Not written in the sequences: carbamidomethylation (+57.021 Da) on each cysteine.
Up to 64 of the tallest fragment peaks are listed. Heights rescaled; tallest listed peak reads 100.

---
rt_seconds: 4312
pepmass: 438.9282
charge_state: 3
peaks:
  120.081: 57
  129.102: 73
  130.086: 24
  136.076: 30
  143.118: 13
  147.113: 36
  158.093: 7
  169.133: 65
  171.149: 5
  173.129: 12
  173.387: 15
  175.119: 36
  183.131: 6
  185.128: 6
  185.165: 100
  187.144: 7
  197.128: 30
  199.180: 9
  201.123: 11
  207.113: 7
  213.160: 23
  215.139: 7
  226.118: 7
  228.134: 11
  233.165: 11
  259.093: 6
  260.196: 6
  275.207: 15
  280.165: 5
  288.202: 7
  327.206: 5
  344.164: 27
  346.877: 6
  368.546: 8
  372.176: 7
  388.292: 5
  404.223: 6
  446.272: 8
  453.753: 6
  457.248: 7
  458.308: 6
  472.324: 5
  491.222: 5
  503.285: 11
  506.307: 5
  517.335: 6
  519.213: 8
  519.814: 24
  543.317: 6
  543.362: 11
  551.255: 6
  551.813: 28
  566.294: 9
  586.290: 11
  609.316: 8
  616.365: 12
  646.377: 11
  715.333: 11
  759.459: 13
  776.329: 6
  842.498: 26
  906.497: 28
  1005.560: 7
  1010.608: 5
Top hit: VLPVM[Oxidation]IEEIKK [0.99]
Modified residues: oxidation on M5 | Calculated monoisotopic mass: 1313.7629 Da | Error: -0.1 ppm | Explained intensity: 51% | Measured neutral mass: 1313.763 Da
Matched peaks:
147.113  y1
275.207  y2
388.292  y3
517.335  y4
646.377  y5
759.459  y6
906.497  y7
453.753  y7²⁺
1005.560  y8
503.285  y8²⁺
551.813  y9²⁺
213.160  b2
129.102  y1-H2O
130.086  y1-NH3
842.498  y7-CH4SO
519.814  y9-CH4SO²⁺
185.165  a2
344.164  PVM[Oxidation] internal
372.176  IEE internal
457.248  LPVM[Oxidation] internal
519.213  M[Oxidation]IEE internal
586.290  PVM[Oxidation]IE internal
715.333  PVM[Oxidation]IEE internal

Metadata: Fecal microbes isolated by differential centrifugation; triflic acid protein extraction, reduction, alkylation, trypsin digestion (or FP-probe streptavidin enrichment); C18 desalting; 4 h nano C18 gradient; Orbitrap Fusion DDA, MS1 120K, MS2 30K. Experimental condition: organism: human gut microbiota; material: fecal microbes (stool). Proteins were subjected to digestion with trypsin. Fragmentation by HCD; spectra measured on Orbitrap Fusion.